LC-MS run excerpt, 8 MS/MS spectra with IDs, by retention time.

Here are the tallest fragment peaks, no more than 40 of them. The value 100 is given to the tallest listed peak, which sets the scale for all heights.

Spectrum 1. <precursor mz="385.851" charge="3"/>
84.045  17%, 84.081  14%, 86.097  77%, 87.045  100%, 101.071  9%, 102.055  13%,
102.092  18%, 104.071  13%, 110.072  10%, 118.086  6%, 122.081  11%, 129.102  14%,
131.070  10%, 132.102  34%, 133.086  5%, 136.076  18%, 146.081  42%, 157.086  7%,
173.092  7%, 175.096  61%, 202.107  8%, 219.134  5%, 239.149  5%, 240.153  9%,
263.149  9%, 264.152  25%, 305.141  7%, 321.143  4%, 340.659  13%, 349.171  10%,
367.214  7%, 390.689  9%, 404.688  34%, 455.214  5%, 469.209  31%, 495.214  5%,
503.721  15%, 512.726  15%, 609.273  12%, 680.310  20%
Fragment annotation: 132.102 = y1 +L, 219.134 = y2 +S, 609.273 = b5, 305.141 = b5++, 680.310 = b6 +A, 340.659 = b6++, 404.688 = b7++ +Q, 469.209 = b8++ +E, 512.726 = b9++ +S, 503.721 = b9-H2O++, 173.092 = a2, 84.045 = imm. E-H2O, 86.097 = imm. L/I, 101.071 = imm. Q, 102.055 = imm. E, 110.072 = imm. H
Suggested sequence: AERDHAQESL (very strong, 99%)
Explained intensity: 43%; Protein match: DNA-dependent metalloprotease SPRTN (SPRTN, Q9H040); Order not fixed by the main ion series: A1-H5

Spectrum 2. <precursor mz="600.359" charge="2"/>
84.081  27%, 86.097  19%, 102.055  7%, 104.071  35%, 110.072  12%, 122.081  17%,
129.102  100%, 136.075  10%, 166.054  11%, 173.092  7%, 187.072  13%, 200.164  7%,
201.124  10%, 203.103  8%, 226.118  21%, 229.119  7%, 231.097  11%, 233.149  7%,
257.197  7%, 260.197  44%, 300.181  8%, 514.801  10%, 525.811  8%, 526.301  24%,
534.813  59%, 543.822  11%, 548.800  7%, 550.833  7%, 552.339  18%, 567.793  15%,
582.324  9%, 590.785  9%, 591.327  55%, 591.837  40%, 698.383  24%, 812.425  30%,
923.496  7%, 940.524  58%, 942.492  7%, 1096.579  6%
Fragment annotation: 260.197 = y2 +KL, 543.822 = y9++, 698.383 = b6, 812.425 = b7 +N, 940.524 = b8 +K, 534.813 = b9++ +K, 923.496 = b8-NH3, 525.811 = b9-H2O++, 526.301 = b9-NH3++, 257.197 = internal KK, 84.081 = imm. K-NH3, 86.097 = imm. L/I, 102.055 = imm. E
Suggested sequence: LGLERENKKL (strong, 85%)
Explained intensity: 41%; Order not fixed by the main ion series: G2-E6

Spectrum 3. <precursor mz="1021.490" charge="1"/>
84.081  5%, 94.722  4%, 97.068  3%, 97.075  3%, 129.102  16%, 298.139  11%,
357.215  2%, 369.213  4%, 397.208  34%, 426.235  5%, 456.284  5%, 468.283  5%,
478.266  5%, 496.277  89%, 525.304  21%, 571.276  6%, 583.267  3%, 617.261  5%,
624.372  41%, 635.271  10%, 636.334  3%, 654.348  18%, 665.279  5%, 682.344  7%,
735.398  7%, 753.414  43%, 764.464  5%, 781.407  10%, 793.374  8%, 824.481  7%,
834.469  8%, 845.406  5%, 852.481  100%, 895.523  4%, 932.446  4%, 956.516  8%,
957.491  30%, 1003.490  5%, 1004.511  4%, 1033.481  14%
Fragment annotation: 635.271 = b5, 845.406 = b7 +PL, 932.446 = b8 +S, 369.213 = y4-H2O, 571.276 = b5-CH4SO, 617.261 = b5-H2O, 781.407 = b7-CH4SO, 957.491 = parent-CH4SO, 1003.490 = parent-H2O, 84.081 = imm. K-NH3
Suggested sequence: KEM(ox)ETPLSA (strong, 90%)
Explained intensity: 14%; Protein match: BAG family molecular chaperone regulator 1 (BAG1, Q99933); Order not fixed by the main ion series: K1-T5, P6-L7

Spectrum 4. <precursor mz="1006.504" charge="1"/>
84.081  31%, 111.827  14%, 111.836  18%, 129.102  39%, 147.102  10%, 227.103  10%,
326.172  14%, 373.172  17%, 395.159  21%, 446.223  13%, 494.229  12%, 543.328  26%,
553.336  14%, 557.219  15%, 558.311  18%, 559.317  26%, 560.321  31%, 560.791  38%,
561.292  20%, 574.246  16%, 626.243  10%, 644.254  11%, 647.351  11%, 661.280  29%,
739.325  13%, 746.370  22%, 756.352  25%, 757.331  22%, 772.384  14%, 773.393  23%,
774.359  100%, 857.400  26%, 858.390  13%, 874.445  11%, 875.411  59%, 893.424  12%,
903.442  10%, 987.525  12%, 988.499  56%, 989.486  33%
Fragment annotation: 373.172 = b3 +KED, 574.246 = b5 +SN, 661.280 = b6 +S, 774.359 = b7 +L, 875.411 = b8 +T, 557.219 = b5-NH3, 644.254 = b6-NH3, 756.352 = b7-H2O, 757.331 = b7-NH3, 857.400 = b8-H2O, 858.390 = b8-NH3, 746.370 = a7, 988.499 = parent-H2O, 989.486 = parent-NH3, 84.081 = imm. K-NH3
Suggested sequence: KEDSNSLTL (very strong, 99%)
Explained intensity: 52%; Protein match: Rab9 effector protein with kelch motifs (RABEPK, Q7Z6M1); Order not fixed by the main ion series: K1-D3, S4-N5

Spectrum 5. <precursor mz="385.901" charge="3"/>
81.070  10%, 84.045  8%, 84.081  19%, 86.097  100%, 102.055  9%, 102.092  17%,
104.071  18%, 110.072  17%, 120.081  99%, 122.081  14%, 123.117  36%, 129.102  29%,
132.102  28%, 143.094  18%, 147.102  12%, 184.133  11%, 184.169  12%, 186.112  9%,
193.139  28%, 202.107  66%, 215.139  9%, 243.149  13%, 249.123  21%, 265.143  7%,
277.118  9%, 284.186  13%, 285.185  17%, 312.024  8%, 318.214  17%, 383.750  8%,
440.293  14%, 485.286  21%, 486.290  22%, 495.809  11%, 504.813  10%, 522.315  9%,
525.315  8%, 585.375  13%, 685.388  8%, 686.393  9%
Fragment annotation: 132.102 = y1 +L, 525.315 = y4 +HQK, 383.750 = y6++ +LK, 440.293 = y7++ +L, 504.813 = y8++ +E, 277.118 = b2 +FE, 495.809 = y8-H2O++, 249.123 = a2, 522.315 = internal KHQK, 84.045 = imm. E-H2O, 84.081 = imm. K-NH3, 86.097 = imm. L/I, 102.055 = imm. E, 110.072 = imm. H, 120.081 = imm. F
Suggested sequence: FELLKHQKL (very strong, 99%)
Explained intensity: 46%; Protein match: RNA-binding protein 28 (RBM28, Q9NW13); Order not fixed by the main ion series: L4-K5, H6-K8

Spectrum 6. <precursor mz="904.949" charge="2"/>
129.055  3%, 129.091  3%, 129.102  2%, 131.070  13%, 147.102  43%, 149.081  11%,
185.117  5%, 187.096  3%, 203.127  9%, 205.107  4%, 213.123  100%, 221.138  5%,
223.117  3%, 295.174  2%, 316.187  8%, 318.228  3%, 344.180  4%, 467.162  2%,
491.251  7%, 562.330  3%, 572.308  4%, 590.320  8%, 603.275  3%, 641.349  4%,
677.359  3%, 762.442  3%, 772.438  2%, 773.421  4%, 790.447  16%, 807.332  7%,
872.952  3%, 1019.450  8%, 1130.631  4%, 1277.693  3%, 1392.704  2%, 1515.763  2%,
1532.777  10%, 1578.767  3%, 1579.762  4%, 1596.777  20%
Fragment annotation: 213.123 = y2 +PP, 1019.450 = y10, 677.359 = b6, 790.447 = b7 +L, 1130.631 = b11, 1277.693 = b12 +F, 1392.704 = b13 +D, 1596.777 = b15 +GM(ox), 772.438 = b7-H2O, 773.421 = b7-NH3, 1532.777 = b15-CH4SO, 1578.767 = b15-H2O, 1579.762 = b15-NH3, 872.952 = parent-CH4SO++, 467.162 = internal FDGM(ox), 603.275 = internal PSGVFD
Suggested sequence: KNSLSFLPSGVFDGM(ox)PP (strong, 90%)
Explained intensity: 54%; Protein match: Toll-like receptor 7 (TLR7, Q9NYK1); Order not fixed by the main ion series: K1-F6, P8-V11, G14-M15
Another precursor seems to contribute: TELFVPSL/1 at m/z 905.50, with 316.187 = y3, 344.180 = b3, 491.251 = b4, 590.320 = b5

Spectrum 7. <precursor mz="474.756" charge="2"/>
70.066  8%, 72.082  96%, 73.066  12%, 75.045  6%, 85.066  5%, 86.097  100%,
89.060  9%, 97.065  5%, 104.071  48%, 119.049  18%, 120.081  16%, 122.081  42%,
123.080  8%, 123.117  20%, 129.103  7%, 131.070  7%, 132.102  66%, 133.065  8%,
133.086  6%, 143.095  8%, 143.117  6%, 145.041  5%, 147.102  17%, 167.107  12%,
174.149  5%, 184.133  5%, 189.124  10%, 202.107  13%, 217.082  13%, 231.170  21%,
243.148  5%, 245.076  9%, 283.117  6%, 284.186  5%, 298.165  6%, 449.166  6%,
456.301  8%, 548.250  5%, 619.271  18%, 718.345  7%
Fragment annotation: 132.102 = y1 +I, 231.170 = y2 +V, 245.076 = b2 +DE, 449.166 = b4 +FG, 619.271 = b6 +VA, 718.345 = b7 +V, 217.082 = a2, 72.082 = imm. V, 86.097 = imm. L/I, 120.081 = imm. F
Suggested sequence: DEFGVAVVI (very strong, 98%)
Explained intensity: 52%; Protein match: DNA repair protein RAD51 homolog 1 (RAD51, Q06609); Order not fixed by the main ion series: D1-E2, F3-G4, V5-A6

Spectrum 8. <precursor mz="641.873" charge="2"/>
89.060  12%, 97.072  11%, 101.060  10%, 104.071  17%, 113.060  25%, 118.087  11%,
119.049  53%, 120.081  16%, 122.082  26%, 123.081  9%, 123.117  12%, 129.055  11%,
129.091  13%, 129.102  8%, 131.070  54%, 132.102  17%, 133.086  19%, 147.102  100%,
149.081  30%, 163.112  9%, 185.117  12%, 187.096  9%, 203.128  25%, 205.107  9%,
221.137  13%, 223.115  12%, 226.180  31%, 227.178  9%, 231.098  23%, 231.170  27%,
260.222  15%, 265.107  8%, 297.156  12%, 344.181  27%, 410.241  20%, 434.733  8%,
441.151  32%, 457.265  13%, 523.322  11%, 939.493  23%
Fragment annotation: 118.087 = y1 +V, 231.170 = y2 +L, 231.098 = b2 +TE, 344.181 = b3 +L, 457.265 = b4 +L, 939.493 = b9
Suggested sequence: TELLWPGAALLV (very strong, 99%)
Explained intensity: 15%; Protein match: Linker for activation of T-cells family member 2 (LAT2, Q9GZY6); Order not fixed by the main ion series: T1-E2, W5-A9

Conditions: The sample derives from Homo sapiens. The sample: strain: HMy2.C1R transfected with HLA-B*40:02; material: B lymphoblastoid cells; extract: HLA class I-bound peptides (W6/32 immunoaffinity, acid elution). Was there a digestion step? No, the peptides were measured without protease treatment. Acquisition: HCD on Q Exactive.